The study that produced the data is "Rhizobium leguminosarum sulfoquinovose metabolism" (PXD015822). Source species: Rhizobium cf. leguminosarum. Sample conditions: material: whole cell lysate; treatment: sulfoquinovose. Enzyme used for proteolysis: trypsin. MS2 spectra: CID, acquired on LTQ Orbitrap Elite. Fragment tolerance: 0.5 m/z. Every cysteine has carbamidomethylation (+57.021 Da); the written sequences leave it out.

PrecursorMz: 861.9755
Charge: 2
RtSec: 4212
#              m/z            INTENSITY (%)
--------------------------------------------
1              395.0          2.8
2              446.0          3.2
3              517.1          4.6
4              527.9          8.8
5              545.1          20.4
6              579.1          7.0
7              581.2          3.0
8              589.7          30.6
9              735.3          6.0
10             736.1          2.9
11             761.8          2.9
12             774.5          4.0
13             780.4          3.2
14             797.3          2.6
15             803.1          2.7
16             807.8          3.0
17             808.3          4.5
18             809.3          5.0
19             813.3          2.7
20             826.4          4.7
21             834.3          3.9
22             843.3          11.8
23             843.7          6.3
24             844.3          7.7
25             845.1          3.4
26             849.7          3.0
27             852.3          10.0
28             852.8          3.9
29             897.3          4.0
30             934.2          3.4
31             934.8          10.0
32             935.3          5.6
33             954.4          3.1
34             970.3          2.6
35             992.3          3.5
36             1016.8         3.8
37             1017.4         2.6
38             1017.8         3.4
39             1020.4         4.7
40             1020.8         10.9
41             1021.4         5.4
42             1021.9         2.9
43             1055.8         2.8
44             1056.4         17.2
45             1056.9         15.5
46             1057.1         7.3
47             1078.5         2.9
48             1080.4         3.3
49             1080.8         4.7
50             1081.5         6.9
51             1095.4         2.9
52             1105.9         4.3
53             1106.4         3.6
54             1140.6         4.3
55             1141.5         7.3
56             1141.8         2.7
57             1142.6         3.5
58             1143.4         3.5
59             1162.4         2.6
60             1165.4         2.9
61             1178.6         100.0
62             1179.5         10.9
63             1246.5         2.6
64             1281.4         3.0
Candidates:
- AEMNVPPSATAPLVVVK, probability 90%
Modified residues: none; Monoisotopic mass: 1721.9386 Da; Error: -1.2 ppm; Matched intensity: 41%; Backbone bonds with an ion: 5 of 16; Order not fixed by the main ion series: A1-E2, M3-N4, P7-A9, T10-K17
What each peak is:
1081.5	y11
1178.6	y12
589.7	y12^2
761.8	y15^2
446.0	b4
545.1	b5
897.3	b9
808.3	b8-18
517.1	a5
1179.5	y12 13C